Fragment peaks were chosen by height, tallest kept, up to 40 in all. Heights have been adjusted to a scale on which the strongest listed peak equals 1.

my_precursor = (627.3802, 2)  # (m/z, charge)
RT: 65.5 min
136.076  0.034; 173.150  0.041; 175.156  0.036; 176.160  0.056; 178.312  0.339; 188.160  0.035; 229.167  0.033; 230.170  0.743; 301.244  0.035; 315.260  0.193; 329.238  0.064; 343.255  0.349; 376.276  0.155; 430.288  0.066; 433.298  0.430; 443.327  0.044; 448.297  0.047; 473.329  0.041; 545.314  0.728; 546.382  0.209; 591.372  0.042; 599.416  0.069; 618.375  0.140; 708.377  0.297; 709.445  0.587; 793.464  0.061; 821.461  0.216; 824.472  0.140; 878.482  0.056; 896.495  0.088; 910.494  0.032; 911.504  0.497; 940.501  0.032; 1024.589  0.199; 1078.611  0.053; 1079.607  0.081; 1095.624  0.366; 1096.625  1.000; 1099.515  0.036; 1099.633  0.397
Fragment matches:
y1 376.28
y2 433.30
y3 546.38
y4 709.45
y5 824.47
y6 911.50
b1 343.26
b2 430.29
b3 545.31
b4 708.38
b5 821.46
b6 878.48
a1 315.26
a5 793.46
parent-H2O++ 618.38
imm(Y) 136.08
tag ion 230.17
Proposed sequence: (tmt)-LSDYIGK(tmt)
How sure: firm, 99%
Chemical formula: C52[13C]8H98N10[15N]2O16
Matched intensity: 61%
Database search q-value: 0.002
Source protein: 2-Cys peroxiredoxin BAS1, chloroplastic (BAS1, Q96291)
Species: Arabidopsis thaliana

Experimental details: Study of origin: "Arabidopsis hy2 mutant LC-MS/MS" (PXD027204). The sample was taken from Arabidopsis thaliana. Sample conditions: strain: Col-4; material: seedlings; genotype: wild type; medium: half-strength Murashige and Skoog, 1% sucrose, agar; fraction: 5. The protease used was trypsin. The spectra come from Orbitrap Fusion Lumos, and fragmentation was by HCD.